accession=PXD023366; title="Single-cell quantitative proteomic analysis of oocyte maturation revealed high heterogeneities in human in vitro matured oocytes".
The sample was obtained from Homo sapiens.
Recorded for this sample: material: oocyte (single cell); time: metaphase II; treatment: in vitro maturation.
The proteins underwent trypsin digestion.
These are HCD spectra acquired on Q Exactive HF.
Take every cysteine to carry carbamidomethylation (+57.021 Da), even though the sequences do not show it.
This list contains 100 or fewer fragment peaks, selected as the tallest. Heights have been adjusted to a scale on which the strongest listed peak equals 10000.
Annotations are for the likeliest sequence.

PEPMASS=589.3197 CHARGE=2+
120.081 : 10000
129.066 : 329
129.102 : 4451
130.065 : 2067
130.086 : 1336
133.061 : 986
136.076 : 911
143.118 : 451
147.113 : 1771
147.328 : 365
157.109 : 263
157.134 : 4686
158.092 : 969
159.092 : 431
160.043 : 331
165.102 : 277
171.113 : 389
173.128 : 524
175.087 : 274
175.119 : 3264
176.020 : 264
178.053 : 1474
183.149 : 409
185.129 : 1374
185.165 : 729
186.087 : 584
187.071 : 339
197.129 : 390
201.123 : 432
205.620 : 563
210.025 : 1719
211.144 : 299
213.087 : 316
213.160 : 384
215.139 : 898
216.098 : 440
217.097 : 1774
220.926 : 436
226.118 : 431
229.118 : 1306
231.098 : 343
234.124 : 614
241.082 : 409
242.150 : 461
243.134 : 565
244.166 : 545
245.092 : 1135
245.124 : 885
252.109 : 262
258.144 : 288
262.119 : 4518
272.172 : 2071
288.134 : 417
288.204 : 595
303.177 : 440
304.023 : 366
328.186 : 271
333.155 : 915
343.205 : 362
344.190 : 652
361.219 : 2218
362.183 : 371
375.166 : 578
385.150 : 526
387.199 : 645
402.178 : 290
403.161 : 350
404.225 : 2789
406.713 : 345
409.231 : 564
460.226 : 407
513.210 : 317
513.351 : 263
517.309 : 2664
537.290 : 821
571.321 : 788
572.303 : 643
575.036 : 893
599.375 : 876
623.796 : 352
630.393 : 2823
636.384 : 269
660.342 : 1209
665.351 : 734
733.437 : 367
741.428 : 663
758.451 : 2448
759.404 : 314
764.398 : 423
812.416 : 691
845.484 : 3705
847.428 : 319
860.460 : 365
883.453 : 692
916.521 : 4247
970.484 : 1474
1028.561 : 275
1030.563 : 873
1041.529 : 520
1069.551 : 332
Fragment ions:
* 175.12 = y1 +R
* 303.18 = y2 +Q
* 404.23 = y3 +T
* 517.31 = y4 +I
* 630.39 = y5 +L
* 758.45 = y6 +Q
* 845.48 = y7 +S
* 916.52 = y8 +A
* 1030.56 = y9 +N
* 262.12 = b2 +FN
* 333.16 = b3 +A
* 157.11 = y1-H2O
* 158.09 = y1-NH3
* 387.20 = y3-NH3
* 741.43 = y6-NH3
* 245.09 = b2-NH3
* 402.18 = b4-H2O
* 403.16 = b4-NH3
* 234.12 = a2
* 186.09 = internal NA
* 197.13 = internal IT-H2O
* 215.14 = internal IT
* 216.10 = internal SQ
* 242.15 = internal QL
* 120.08 = immonium F
Matches: {"FNASQLITQR": 0.99}
Modified residues: none; Bonds covered: 9 of 9; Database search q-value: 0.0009; Protein match: Prohibitin-2 (PHB2, Q99623)